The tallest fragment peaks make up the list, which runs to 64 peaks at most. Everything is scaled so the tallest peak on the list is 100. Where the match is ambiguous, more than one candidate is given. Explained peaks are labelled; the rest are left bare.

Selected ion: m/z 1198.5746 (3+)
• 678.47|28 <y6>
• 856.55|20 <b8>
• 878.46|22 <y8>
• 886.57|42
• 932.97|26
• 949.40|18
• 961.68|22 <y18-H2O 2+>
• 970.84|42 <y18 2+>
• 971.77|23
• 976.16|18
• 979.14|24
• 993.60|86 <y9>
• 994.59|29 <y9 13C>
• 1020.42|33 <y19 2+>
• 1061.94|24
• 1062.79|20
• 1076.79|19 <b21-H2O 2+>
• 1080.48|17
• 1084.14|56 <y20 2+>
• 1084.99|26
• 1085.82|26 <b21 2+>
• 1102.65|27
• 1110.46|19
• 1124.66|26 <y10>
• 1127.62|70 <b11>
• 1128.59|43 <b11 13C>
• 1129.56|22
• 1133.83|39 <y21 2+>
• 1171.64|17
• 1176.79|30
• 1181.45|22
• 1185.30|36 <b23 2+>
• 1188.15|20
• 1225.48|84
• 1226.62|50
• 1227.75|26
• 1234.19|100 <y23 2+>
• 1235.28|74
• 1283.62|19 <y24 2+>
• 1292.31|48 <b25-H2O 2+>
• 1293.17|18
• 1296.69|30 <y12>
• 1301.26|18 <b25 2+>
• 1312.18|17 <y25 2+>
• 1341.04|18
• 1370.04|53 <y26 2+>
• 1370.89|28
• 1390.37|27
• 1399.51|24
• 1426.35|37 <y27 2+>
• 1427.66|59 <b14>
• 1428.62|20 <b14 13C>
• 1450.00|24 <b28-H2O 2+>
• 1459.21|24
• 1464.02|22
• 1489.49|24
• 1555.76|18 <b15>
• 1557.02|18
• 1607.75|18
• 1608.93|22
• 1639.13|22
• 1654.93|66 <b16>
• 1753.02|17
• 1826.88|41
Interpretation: VEDTLNAIDGVSNVQVSLEDAQATMDVTDTVTDK
Match confidence: fairly confident
Formula: C148H245N39O62S | Theoretical neutral mass: 3592.6938 Da | Mass error: +2.3 ppm | Backbone bonds with an ion: 16 of 33 | Residues the ladder does not order: V1-A7, S12-N13, S17-A21, V27-T28, D29-K34

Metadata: organism=Eubacterium limosum. Sample details: strain: ATCC 8486; genome: CP019962.1; material: cells; treatment: gamma-butyrobetaine as growth substrate; dose: 50 mM; medium: defined anaerobic low salt medium. Protein digestion was performed with trypsin. Which instrument? Orbitrap Fusion. The fragment scans are low resolution (about ±0.5 m/z).